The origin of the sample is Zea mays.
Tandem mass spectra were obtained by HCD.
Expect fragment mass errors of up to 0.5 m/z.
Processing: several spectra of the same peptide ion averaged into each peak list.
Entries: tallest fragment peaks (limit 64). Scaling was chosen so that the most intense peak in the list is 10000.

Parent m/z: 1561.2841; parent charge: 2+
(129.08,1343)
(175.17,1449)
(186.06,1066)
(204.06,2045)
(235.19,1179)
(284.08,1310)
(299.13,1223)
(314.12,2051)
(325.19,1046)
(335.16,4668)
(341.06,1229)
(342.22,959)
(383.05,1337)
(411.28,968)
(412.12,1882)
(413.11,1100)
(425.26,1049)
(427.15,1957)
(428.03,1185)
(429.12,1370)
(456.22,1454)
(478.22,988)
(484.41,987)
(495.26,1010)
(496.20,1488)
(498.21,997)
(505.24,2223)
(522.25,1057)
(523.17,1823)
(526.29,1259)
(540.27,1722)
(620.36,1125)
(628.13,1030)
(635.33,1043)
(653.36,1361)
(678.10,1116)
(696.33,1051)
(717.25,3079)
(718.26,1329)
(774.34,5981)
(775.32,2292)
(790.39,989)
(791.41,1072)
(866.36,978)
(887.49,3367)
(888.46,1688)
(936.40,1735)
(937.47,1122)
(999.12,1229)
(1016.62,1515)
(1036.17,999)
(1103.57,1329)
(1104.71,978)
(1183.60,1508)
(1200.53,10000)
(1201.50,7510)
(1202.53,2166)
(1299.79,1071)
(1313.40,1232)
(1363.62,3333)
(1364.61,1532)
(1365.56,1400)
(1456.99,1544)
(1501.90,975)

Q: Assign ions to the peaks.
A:
335.16 → y3
505.24 → y5
620.36 → y6
717.25 → y7
774.34 → y8
1200.53 → y12
1363.62 → y13
284.08 → b3
412.12 → b4
540.27 → b5
653.36 → b6
129.08 → y1-H2O
522.25 → b5-H2O
523.17 → b5-NH3
635.33 → b6-H2O
887.49 → y9 or b8
1016.62 → y10 or b9
1103.57 → y11 or b10
718.26 → y7+i
775.32 → y8+i
1201.50 → y12+i
1364.61 → y13+i

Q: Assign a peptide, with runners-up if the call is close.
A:
1. LLGQQISM(ox)ESINVESLYPSELGPDAVSTK	0.99

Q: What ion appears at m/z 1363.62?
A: Peak m/z 1363.62 -> y13: the last 13 residues (YPSELGPDAVSTK), charge 1+.

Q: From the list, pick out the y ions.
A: y3, y5, y6, y7, y8, y12 and y13.